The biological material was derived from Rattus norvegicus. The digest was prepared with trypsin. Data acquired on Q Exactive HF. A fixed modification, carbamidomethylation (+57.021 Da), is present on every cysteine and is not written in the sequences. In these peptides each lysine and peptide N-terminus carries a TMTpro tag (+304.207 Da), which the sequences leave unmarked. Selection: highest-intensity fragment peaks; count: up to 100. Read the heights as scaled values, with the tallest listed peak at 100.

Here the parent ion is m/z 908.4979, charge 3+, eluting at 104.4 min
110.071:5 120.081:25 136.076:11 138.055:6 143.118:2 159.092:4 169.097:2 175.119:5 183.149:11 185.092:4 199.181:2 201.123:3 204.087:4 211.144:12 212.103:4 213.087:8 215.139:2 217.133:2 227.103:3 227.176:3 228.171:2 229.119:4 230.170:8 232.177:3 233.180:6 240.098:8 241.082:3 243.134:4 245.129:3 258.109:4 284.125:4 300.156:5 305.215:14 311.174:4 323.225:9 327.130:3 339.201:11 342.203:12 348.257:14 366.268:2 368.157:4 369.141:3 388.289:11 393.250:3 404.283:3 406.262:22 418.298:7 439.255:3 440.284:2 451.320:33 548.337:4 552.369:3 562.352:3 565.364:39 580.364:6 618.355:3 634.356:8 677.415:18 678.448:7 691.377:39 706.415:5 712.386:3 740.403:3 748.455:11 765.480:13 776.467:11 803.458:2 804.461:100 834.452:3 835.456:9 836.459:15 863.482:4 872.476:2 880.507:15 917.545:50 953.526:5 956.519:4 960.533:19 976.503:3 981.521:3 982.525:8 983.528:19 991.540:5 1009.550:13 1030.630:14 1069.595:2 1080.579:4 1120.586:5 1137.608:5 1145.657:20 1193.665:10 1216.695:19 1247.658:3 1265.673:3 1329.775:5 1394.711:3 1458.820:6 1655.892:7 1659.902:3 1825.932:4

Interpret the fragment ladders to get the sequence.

For the precursor at m/z 908.4979 in charge state 3+, the neutral mass is 2722.472 Da.

y ions, from the C-terminus, starting at water plus a proton (19.018):
y1 451.320: +432.302 = K(+304.21)
y2 565.364: +114.044 = N
y3 678.448: +113.084 = L/I
y4 765.480: +87.032 = S
y5 880.507: +115.027 = D
y6 1009.550: +129.043 = E
y7 1137.608: +128.058 = Q
y8 1265.673: +128.065 = Q
y9 1394.711: +129.038 = E
The gap from the last y ion to the whole peptide (MH+) is 1328.77, which corresponds to a gap, not read here

Reading from the N-terminal end, the b series starts at a proton (1.007):
b1 406.262: +405.255 = T with the terminal +304.21
b3 634.356: +228.094 = maybe D + L/I, or E + V, or M + P, or N + N; order not shown
b4 691.377: +57.021 = G
b5 804.461: +113.084 = L/I
b6 917.545: +113.084 = L/I
b7 1030.630: +113.085 = L/I
b8 1145.657: +115.027 = D
b9 1216.695: +71.038 = A
b10 1329.775: +113.080 = L/I
b11 1458.820: +129.045 = E

Together the steps give T{228.094}GLLLDALEQQEDSLNK, with each open stretch written as its mass. I and L are not distinguished.

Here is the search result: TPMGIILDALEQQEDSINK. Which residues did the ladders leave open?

- PM: calculated 228.093, observed 228.094
The peptide's calculated mass is 2722.471 Da.

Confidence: 99%
Labelled peaks: 451.320: y1, 565.364: y2, 678.448: y3, 765.480: y4, 880.507: y5, 1009.550: y6, 1137.608: y7, 1265.673: y8, 1394.711: y9, 406.262: b1, 634.356: b3, 691.377: b4, 804.461: b5, 917.545: b6, 1030.630: b7, 1145.657: b8, 1216.695: b9, 1329.775: b10, 1458.820: b11, 548.337: y2-NH3, 748.455: y4-NH3, 863.482: y5-NH3, 991.540: y6-H2O, 1120.586: y7-NH3, 1247.658: y8-H2O, 776.467: a5, 199.181: int II-CO, 201.123: int SI, 215.139: int LE-CO, 227.176: int II, 229.119: int LD, 240.098: int EQ-H2O, 243.134: int LE, 258.109: int EQ, 300.156: int LDA, 342.203: int ILD, 305.215: tag ion